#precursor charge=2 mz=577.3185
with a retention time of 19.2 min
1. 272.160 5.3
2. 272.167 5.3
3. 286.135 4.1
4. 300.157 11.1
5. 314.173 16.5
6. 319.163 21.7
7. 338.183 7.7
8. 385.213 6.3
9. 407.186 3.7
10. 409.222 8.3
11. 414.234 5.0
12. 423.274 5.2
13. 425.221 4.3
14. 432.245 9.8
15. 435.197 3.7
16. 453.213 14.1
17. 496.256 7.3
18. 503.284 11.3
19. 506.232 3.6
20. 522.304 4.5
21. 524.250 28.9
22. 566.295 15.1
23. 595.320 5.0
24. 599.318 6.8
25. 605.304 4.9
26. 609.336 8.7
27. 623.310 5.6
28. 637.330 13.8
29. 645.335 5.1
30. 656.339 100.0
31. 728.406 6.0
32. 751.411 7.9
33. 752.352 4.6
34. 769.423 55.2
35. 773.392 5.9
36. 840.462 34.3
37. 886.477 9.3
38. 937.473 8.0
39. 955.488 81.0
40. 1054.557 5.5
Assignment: unassigned
Precursor neutral mass: 1152.622 Da

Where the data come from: Digestion of the proteins employed trypsin. The spectra were recorded on timsTOF Pro.